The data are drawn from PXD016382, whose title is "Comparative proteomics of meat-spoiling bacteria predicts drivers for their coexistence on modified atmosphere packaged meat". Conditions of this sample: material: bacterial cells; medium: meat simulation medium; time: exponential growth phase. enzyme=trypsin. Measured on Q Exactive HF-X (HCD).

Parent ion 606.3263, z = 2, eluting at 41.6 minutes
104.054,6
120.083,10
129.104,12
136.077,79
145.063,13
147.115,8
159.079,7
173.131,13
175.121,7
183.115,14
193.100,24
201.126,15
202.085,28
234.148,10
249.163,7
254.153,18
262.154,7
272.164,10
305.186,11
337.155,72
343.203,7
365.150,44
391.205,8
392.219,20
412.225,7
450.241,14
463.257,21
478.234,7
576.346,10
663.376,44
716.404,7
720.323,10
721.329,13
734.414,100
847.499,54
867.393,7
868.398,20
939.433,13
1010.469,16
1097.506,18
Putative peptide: SGGYIASIASASK
Probability: 99%
Alternative assignments: none in contention
Chemical formula: C52H86N14O19 | Calculated mass: 1210.6194 Da | Error: +15.4 ppm | Species: Leuconostoc gelidum | Precursor neutral mass: 1210.638 Da | Residues the ladder does not order: S1-G2
Peak labels:
104.054,6 (none)
120.083,10 (none)
129.104,12 (y1-H2O)
136.077,79 (Y immonium)
145.063,13 (b2)
147.115,8 (y1)
159.079,7 (internal AS)
173.131,13 (none)
175.121,7 (none)
183.115,14 (none)
193.100,24 (none)
201.126,15 (none)
202.085,28 (b3)
234.148,10 (y2)
249.163,7 (none)
254.153,18 (none)
262.154,7 (none)
272.164,10 (none)
305.186,11 (y3)
337.155,72 (a4)
343.203,7 (none)
365.150,44 (b4)
391.205,8 (internal GGYI)
392.219,20 (y4)
412.225,7 (none)
450.241,14 (a5)
463.257,21 (y5)
478.234,7 (b5)
576.346,10 (y6)
663.376,44 (y7)
716.404,7 (y8-H2O)
720.323,10 (none)
721.329,13 (none)
734.414,100 (y8)
847.499,54 (y9)
867.393,7 (none)
868.398,20 (none)
939.433,13 (none)
1010.469,16 (none)
1097.506,18 (none)
Probably co-isolated: ISAAFDVDESR/2 at m/z 605.30, with y1 175.121, b2 201.126, y2 262.154, b3 272.164, b4 343.203, y6 720.323, y7 867.393